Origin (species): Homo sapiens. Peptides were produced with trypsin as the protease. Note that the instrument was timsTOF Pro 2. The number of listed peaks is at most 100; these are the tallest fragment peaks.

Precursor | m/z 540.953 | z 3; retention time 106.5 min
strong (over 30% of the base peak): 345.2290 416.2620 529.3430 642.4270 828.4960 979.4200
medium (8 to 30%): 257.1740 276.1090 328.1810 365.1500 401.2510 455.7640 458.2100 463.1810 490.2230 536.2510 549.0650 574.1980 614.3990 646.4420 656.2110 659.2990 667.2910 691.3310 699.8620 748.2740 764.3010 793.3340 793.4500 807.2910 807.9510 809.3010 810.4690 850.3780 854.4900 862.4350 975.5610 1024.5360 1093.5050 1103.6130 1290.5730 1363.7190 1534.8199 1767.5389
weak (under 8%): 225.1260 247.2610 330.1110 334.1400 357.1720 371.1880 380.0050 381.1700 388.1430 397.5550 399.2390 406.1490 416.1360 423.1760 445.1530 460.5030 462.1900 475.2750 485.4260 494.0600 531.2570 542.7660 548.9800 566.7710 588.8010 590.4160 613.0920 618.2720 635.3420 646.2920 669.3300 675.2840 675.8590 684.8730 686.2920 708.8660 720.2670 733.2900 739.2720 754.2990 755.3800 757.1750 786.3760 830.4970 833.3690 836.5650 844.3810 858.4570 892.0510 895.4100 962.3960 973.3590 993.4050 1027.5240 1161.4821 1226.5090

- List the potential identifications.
  AVAEM[+15.9949]QFGELLAAVR - 0.99

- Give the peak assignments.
  y(3) +AVR	345.2290
y(4) +A	416.2620
y(5) +L	529.3430
y(6) +L	642.4270
y(8) +GE	828.4960
y(9) +F	975.5610
y(10) +Q	1103.6130
b(4)	371.1880
b(6) +M[+15.9949]Q	646.2920
b(8) +FG	850.3780
b(9) +E	979.4200
y(4)-NH3	399.2390
y(8)-H2O	810.4690
b(8)-CH4SO	786.3760
b(9)-NH3	962.3960
int(FGE)	334.1400

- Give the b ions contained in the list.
  b4, b6, b8 and b9.

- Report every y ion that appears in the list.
  y3, y4, y5, y6, y8, y9 and y10.

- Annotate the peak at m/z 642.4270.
  m/z 642.4270: y(6), the last 6 residues (LLAAVR), charge 1+.